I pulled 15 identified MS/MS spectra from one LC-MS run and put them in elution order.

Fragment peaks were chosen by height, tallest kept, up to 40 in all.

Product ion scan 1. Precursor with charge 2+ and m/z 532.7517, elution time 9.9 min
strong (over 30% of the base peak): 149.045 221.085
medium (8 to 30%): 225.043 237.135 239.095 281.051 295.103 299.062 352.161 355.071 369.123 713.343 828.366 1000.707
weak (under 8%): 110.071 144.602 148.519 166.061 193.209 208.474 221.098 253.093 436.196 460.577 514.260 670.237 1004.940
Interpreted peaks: {"y6": 713.34, "y7 +D": 828.37, "b2 +VH": 237.14, "b3 +D": 352.16, "immonium H": 110.07}
Putative IDs: {"VHDPNHSKM": "probable, 90%"}
Precursor mass error: +1.8 ppm
Protein match: KAT8 regulatory NSL complex subunit 1 (KANSL1, Q7Z3B3)

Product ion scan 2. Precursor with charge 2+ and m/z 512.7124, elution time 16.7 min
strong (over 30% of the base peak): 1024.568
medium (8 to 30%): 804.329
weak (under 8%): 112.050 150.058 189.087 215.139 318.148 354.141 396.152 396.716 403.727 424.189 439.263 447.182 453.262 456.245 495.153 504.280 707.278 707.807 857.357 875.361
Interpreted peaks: {"y1 +M": 150.06, "y3 +PA": 318.15, "b6": 707.28, "b6 2+": 354.14, "b7 +P": 804.33, "b8 +A": 875.36, "b8-H2O": 857.36}
Putative IDs: {"SHSHEEPAM": "probable, 90%"}
Precursor mass error: +2.2 ppm
Protein match: Zinc transporter ZIP6 (SLC39A6, Q13433)

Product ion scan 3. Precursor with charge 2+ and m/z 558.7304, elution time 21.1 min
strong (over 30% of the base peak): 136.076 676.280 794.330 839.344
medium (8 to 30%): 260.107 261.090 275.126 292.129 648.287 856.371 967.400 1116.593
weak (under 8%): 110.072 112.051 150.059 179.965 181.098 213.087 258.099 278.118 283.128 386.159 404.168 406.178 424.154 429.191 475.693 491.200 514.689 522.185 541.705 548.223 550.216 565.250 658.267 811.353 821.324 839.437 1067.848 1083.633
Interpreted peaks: {"y1 +M": 150.06, "y2 +Q": 278.12, "b2 +HH": 275.13, "b3 +E": 404.17, "b4 +S": 491.20, "b5 +G": 548.22, "b6 +Q": 676.28, "b7 +Y": 839.34, "b8 +Q": 967.40, "y2-H2O": 260.11, "y2-NH3": 261.09, "y3-NH3": 424.15, "b3-H2O": 386.16, "b6-H2O": 658.27, "b8-NH3 2+": 475.69, "a6": 648.29, "a7": 811.35, "precursor-NH3 2+": 550.22, "internal QY": 292.13, "immonium H": 110.07, "immonium Y": 136.08}
Putative IDs: {"HHESGQYQM": "secure, 99%"}
Precursor mass error: +0.7 ppm
Protein match: Raftlin-2 (RFTN2, Q52LD8)

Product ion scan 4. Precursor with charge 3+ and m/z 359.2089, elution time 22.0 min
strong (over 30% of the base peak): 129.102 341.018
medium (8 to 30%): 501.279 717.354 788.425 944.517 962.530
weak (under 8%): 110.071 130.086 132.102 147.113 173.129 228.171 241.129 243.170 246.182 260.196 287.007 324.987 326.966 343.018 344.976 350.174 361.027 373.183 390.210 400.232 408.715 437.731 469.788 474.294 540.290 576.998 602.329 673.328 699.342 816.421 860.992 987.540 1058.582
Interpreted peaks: {"y1 +I": 132.10, "y2 +K": 260.20, "y4 +DV": 474.29, "b3 +TRD": 373.18, "b4 +K": 501.28, "b5 +T": 602.33, "b6 +D": 717.35, "b7 +V": 816.42, "b7 2+": 408.72, "b8 +K": 944.52, "y2-NH3": 243.17, "b2-NH3": 241.13, "b6-H2O": 699.34, "b6-H2O 2+": 350.17, "a7": 788.43, "internal RDK": 400.23}
Putative IDs: {"TRDKTDVKI": "secure, 99%"}
Precursor mass error: +1.4 ppm
Protein match: Interleukin-1 receptor type 2 (IL1R2, P27930)

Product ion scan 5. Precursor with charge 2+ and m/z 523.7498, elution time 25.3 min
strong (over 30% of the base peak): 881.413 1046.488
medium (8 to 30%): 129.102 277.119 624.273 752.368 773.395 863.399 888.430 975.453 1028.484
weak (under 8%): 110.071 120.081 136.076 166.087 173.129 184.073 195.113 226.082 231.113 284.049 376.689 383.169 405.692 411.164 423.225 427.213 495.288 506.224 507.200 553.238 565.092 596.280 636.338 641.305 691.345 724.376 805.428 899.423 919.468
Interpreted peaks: {"y1 +F": 166.09, "y3 +KE": 423.23, "y5 +NV": 636.34, "y6 +H": 773.40, "y7 +D": 888.43, "y8 +S": 975.45, "b4": 411.16, "b6 +NV": 624.27, "b7 +K": 752.37, "b7 2+": 376.69, "b8 +E": 881.41, "y2-H2O": 277.12, "b5-H2O": 507.20, "b8-H2O": 863.40, "a4": 383.17, "a6": 596.28, "a7": 724.38, "precursor": 1046.49, "immonium H": 110.07, "immonium F": 120.08}
Putative IDs: {"ASDHNVKEF": "secure, 99%"}
Precursor mass error: +2.1 ppm
Protein match: PAX3- and PAX7-binding protein 1 (PAXBP1, Q9Y5B6)

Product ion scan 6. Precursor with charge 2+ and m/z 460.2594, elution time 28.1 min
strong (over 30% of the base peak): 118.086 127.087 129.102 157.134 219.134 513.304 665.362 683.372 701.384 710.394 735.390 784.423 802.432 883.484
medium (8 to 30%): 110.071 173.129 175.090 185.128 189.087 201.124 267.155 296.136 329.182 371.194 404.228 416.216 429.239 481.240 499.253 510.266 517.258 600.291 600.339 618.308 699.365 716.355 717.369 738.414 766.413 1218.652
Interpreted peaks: {"y1 +V": 118.09, "y2 +T": 219.13, "y7": 735.39, "b2 +AL": 185.13, "b5 +KEA": 513.30, "b6 +S": 600.34, "b7 +T": 701.38, "b8 +T": 802.43, "y2-H2O": 201.12, "b7-H2O": 683.37, "b8-H2O": 784.42, "a2": 157.13, "internal ST": 189.09, "internal KEA": 329.18, "internal KEAS": 416.22}
Putative IDs: {"ALKEASTTV": "secure, 99%"}
Precursor mass error: +2.2 ppm

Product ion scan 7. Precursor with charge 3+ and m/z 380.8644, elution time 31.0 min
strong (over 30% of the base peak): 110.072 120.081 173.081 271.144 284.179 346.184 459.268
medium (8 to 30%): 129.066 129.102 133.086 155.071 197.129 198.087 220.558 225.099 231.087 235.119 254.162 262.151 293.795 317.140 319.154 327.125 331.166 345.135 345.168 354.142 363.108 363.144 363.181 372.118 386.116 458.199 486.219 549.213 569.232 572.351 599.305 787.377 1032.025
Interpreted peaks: {"y4": 459.27, "y5 +L": 572.35, "b2 +SH": 225.10, "b3 +E": 354.14, "b5 +SQ": 569.23, "immonium H": 110.07}
Putative IDs: {"SHESQLGNRI": "probable, 90%"}
Precursor mass error: +2.7 ppm
Protein match: Kinase suppressor of Ras 1 (KSR1, Q8IVT5)

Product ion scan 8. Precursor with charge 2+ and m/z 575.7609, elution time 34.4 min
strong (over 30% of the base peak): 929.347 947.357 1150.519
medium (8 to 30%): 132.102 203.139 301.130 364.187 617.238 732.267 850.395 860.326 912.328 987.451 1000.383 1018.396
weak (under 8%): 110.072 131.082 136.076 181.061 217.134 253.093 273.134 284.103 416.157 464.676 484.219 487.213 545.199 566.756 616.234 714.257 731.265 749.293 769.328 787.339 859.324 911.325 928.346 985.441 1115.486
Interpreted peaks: {"y3 +PTF": 364.19, "y7": 850.40, "y8 +H": 987.45, "b2 +YH": 301.13, "b3 +D": 416.16, "b6 +DKQ": 787.34, "b8 +PT": 985.44, "b6-H2O": 769.33, "b8-H2O 2+": 484.22, "a2": 273.13, "precursor-H2O 2+": 566.76, "precursor": 1150.52, "internal DDKQ": 487.21, "immonium H": 110.07, "immonium Y": 136.08}
Putative IDs: {"YHDDKQPTF": "secure, 99%"}
Precursor mass error: -1.6 ppm
Protein match: Glucoside xylosyltransferase 2 (GXYLT2, A0PJZ3)
Further peaks fit a co-eluting peptide: YHDEADQSAL/2 at m/z 574.75, with y1 132.10, y2 203.14, b4 545.20, b5 616.23, b6 731.27, b7 859.32

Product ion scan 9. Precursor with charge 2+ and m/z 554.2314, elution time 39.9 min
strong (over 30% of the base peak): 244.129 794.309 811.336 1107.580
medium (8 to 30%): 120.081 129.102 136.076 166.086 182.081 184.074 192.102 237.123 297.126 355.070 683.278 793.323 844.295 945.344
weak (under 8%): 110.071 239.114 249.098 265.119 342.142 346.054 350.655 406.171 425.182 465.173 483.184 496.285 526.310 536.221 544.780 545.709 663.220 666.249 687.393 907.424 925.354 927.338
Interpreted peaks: {"y1 +F": 166.09, "y2 +M": 297.13, "y3 +Q": 425.18, "b6": 683.28, "b6 2+": 342.14, "b7 +Q": 811.34, "b7 2+": 406.17, "b2-NH3": 249.10, "b4-NH3": 465.17, "b6-NH3": 666.25, "b7-H2O": 793.32, "b7-NH3": 794.31, "b8-NH3": 925.35, "immonium H": 110.07, "immonium F": 120.08}
Putative IDs: {"QHESSNQMF": "probable, 90%"}
Precursor mass error: +2.8 ppm
Protein match: Serine/threonine-protein kinase Nek3 (NEK3, P51956)

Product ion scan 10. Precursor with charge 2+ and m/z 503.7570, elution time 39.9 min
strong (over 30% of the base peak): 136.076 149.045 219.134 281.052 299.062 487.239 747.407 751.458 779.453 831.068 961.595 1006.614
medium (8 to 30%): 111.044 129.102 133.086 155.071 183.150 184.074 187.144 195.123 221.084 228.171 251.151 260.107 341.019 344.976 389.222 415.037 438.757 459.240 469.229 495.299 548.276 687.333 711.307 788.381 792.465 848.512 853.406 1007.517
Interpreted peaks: {"y2 +TV": 219.13, "y5 +PMT": 548.28, "y7 +KA": 747.41, "b2 +MQ": 260.11, "b4 +KA": 459.24, "b6 +PM": 687.33, "b7 +T": 788.38}
Putative IDs: {"MQKAPMTTV": "probable, 90%"}
Precursor mass error: +0.7 ppm
Protein match: Kelch-like protein 9 (KLHL9, Q9P2J3)

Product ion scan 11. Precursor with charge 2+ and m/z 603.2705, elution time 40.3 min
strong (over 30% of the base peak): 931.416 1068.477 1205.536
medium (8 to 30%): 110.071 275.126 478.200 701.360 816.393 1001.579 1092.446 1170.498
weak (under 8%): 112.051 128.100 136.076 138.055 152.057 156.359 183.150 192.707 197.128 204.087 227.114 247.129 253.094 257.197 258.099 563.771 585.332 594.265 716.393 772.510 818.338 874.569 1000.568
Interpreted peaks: {"y5": 701.36, "y6 +D": 816.39, "y7 +D": 931.42, "y8 +H": 1068.48, "b2 +HH": 275.13, "b4 2+ +DD": 253.09, "a2": 247.13, "precursor-H2O 2+": 594.27, "precursor": 1205.54, "immonium H": 110.07, "immonium Y": 136.08}
Putative IDs: {"HHDDYYSRL": "secure, 98%"}
Precursor mass error: +0.3 ppm
Protein match: U2 small nuclear ribonucleoprotein auxiliary factor 35 kDa subunit-related protein 2 (ZRSR2, Q15696)

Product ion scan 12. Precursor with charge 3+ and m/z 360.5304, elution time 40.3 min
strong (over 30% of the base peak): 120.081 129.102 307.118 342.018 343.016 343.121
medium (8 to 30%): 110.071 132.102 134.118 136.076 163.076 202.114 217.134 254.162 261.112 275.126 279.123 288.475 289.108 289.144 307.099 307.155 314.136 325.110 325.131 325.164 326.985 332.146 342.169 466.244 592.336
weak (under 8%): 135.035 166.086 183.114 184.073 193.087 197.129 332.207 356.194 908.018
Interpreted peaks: {"y1 +F": 166.09, "b2 +HH": 275.13, "b3 +G": 332.15, "b3-H2O": 314.14, "immonium H": 110.07, "immonium F": 120.08}
Putative IDs: {"HHGVNQLKF": "probable, 85%"}
Precursor mass error: +2.0 ppm
Protein match: Large ribosomal subunit protein eL15 (RPL15, P61313)

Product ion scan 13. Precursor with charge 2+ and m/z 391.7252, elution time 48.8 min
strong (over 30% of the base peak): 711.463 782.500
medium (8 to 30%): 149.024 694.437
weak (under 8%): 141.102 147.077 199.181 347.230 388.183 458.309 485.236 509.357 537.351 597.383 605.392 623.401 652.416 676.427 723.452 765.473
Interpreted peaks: {"y2 +GA": 147.08, "y5 +PGS": 388.18, "y6 +P": 485.24, "a2": 199.18}
Putative IDs: {"LLAPPGSGA": "probable, 90%"}
Precursor mass error: +3.1 ppm
Protein match: Arylsulfatase B (ARSB, P15848)

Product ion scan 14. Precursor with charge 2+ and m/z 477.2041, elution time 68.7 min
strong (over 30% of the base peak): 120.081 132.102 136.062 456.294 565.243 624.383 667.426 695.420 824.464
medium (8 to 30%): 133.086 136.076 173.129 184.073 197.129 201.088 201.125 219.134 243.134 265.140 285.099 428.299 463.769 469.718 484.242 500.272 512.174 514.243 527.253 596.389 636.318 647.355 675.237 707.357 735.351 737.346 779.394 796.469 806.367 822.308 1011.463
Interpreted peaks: {"y1 +I": 132.10, "b5": 512.17, "b6 +Y": 675.24, "b7 +F": 822.31, "immonium F": 120.08, "immonium Y": 136.08}
Putative IDs: {"SHDGDYFI": "probable, 90%"}
Precursor mass error: +1.0 ppm
Protein match: A disintegrin and metalloproteinase with thrombospondin motifs 9 (ADAMTS9, Q9P2N4)

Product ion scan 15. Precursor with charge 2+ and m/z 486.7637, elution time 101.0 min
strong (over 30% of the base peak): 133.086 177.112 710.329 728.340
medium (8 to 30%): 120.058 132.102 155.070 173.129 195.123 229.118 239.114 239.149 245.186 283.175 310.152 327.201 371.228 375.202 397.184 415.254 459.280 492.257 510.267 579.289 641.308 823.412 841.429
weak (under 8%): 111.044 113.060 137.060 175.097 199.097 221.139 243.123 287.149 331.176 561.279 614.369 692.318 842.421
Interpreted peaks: {"y1 +L": 132.10, "y2 +L": 245.19, "b2 +TH": 239.11, "b3 +A": 310.15, "b4 +S": 397.18, "b4 2+": 199.10, "b5 +I": 510.27, "b6 +M": 641.31, "b7 +S": 728.34, "b8 +L": 841.43, "b5-H2O": 492.26, "b7-H2O": 710.33, "b8-H2O": 823.41}
Putative IDs: {"THASIMSLL": "secure, 99%"}
Precursor mass error: +1.9 ppm
Protein match: Adenosine receptor A3 (ADORA3, P0DMS8)

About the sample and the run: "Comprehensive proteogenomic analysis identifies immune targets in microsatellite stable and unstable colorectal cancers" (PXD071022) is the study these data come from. Source species: Homo sapiens. Enzyme field: none; sample not digested. Spectrometer: Orbitrap Ascend.